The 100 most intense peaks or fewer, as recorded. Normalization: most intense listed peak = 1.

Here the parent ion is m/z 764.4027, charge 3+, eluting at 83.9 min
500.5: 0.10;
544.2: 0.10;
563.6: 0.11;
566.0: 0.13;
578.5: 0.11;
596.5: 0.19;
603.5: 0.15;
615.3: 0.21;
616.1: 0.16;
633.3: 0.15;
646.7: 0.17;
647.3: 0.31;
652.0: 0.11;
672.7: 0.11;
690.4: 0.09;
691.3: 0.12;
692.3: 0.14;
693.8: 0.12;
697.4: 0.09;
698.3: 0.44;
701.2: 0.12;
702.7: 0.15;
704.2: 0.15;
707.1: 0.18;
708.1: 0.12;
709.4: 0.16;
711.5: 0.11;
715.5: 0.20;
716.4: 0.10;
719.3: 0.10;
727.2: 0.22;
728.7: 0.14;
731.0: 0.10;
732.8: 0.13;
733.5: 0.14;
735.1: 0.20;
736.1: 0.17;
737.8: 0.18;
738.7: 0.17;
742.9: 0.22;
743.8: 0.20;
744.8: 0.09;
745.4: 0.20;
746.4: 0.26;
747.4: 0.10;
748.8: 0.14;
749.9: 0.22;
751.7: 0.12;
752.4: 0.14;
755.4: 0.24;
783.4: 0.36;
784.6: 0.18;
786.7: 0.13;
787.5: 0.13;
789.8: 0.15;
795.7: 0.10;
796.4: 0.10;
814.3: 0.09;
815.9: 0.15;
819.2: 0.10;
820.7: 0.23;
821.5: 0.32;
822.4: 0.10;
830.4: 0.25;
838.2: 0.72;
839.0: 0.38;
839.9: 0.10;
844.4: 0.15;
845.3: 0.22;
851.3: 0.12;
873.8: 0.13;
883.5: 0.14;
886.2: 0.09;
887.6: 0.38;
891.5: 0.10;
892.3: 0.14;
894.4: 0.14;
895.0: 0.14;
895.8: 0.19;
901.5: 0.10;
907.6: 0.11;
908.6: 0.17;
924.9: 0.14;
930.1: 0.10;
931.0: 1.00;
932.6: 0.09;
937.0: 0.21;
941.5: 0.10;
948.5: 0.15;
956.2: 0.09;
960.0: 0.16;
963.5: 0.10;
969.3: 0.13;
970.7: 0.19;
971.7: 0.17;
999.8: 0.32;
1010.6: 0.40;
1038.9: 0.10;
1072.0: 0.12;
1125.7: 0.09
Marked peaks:
603.5	b12 2+
615.3	y5
647.3	b6
783.4	b8-H2O
784.6	b8-H2O isotope
795.7	b16 2+
887.6	b18 2+
937.0	b19 2+
948.5	b9
999.8	y9
1010.6	b20 2+
First choice: (cam)-RTFGGAPGFSLGSPLSSPVFPR (about even)

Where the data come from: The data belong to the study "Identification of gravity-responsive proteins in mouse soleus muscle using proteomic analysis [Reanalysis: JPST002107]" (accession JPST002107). The sample is from Mus musculus. Sample conditions: strain: C57BL/6J; material: soleus muscle; treatment: hypergravity. Digested with trypsin. For these measurements the instrument was LTQ Orbitrap Elite. Fragment m/z values are accurate only to about 0.5.